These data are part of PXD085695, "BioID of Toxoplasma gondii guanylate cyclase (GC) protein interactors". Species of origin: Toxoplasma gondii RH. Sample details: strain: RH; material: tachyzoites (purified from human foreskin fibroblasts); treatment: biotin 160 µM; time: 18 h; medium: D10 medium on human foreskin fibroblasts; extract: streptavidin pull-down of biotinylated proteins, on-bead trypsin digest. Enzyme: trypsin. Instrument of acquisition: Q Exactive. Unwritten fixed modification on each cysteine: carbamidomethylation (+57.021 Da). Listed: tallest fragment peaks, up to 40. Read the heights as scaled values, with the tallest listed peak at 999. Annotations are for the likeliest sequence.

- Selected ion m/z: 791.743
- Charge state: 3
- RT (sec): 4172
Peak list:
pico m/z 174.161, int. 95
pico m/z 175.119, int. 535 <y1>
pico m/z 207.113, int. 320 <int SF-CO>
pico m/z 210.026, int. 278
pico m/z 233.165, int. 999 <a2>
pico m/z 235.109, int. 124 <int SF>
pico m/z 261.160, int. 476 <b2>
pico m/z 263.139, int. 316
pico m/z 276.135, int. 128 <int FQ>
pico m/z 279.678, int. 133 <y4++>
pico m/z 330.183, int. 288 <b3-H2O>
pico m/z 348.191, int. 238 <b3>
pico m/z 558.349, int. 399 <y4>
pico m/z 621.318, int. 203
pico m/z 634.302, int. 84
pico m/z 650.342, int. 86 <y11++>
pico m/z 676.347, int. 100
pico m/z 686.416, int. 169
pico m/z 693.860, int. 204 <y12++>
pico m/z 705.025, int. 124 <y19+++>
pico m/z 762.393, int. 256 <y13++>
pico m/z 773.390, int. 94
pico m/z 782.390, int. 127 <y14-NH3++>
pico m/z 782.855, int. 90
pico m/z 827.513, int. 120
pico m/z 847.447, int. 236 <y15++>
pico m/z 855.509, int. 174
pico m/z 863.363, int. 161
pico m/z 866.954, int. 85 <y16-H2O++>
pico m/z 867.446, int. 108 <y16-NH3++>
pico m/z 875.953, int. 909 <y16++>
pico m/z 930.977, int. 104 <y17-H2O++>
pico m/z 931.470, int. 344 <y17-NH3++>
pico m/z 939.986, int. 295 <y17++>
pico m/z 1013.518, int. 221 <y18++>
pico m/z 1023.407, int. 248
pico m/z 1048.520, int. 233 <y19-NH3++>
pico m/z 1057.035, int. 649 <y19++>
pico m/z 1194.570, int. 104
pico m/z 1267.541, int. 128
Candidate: FLSFQGLGHSANAQELDQVRR (99%)
Modifications: none | Chemical formula: C103H161N33O32 | Calculated monoisotopic mass: 2372.1985 Da | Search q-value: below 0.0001 | Neutral mass: 2372.207 Da | Residues the ladder does not order: F1-L2, L7-G8, A11-D17, Q18-R20